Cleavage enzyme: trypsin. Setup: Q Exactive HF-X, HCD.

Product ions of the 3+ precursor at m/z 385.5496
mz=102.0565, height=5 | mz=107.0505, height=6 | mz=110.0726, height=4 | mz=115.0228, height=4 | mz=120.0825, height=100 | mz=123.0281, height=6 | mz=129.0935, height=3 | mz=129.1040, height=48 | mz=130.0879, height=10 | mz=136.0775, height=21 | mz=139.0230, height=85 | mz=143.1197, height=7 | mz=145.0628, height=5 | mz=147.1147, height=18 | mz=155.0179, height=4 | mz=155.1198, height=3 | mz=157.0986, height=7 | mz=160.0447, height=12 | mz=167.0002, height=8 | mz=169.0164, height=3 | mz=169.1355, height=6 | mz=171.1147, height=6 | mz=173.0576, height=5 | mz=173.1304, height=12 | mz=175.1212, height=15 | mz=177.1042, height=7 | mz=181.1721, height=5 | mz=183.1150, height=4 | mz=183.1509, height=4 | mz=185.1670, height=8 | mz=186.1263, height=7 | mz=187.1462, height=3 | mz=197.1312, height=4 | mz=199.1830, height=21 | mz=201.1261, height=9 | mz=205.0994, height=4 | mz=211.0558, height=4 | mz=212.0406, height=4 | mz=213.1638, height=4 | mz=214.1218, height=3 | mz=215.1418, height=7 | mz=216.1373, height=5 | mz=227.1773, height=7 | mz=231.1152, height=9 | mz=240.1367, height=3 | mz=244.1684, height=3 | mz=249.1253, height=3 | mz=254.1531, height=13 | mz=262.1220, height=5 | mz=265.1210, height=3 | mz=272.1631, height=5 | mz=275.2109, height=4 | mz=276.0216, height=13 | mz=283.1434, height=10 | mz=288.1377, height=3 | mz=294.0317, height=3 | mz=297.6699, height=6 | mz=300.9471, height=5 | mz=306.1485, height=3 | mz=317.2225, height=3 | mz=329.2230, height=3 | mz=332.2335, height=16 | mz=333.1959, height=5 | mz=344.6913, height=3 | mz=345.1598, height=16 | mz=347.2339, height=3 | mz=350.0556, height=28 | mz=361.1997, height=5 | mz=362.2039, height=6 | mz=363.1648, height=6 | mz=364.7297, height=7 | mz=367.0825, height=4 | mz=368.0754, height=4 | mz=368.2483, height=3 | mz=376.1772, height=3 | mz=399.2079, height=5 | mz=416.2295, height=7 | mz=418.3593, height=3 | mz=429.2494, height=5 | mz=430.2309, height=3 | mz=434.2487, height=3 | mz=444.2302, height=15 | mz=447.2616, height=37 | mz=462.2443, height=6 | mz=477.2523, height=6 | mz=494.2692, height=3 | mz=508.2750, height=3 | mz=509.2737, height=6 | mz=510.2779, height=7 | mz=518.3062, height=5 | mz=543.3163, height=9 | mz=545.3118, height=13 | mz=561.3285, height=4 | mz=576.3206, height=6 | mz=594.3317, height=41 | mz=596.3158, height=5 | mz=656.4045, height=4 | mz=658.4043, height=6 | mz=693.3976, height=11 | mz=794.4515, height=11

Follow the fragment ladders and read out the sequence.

The precursor appears at m/z 385.5496 with charge 3+; its neutral mass is 1153.627 Da.

The y series is read from the C-terminus and starts from water plus a proton (19.018):
y1 147.1147: +128.0969 = K
y2 275.2109: +128.0962 = K
y3 332.2335: +57.0226 = G
y4 447.2616: +115.0281 = a gap consistent with D
y5 594.3317: +147.0701 = F
y6 693.3976: +99.0659 = V
y7 794.4515: +101.0539 = T
Step from the last y ion to MH+: 360.18 = a gap of unknown composition

b fragments, read from the N-terminus, starting with one proton (1.007):
b? 157.0986: +156.0913 = a gap that may be R, or G + V (this step gives no order)
b? 214.1218: +57.0232 = G
b? 462.2443: +248.1225 = a gap that may be F + T (this step gives no order)

b 214.1218 plus y 794.4515 differs from the neutral mass plus two protons by 147.07 = F

Partial sequence: (156.0913 Da)GFTVF(115.0281 Da)GKK.

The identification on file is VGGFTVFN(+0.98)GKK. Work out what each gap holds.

Gap 156.0913 -> VG (156.090)
Gap 115.0281 -> N(+0.98) (115.027)
Calculated mass 1153.613 Da; observed 1153.627 Da.

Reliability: secure
Matched peaks: 147.1147 [y1]; 275.2109 [y2]; 332.2335 [y3]; 447.2616 [y4]; 594.3317 [y5]; 297.6699 [y5²⁺]; 693.3976 [y6]; 794.4515 [y7]; 157.0986 [b2]; 214.1218 [b3]; 462.2443 [b5]; 130.0879 [y1-NH3]; 429.2494 [y4-H2O]; 430.2309 [y4-NH3]; 444.2302 [b5-H2O]; 129.1040 [a2]; 186.1263 [a3]; 434.2487 [a5]; 262.1220 [int GGF]; 288.1377 [int GFT-H2O]; 306.1485 [int GFT]; 120.0825 [imm(F)]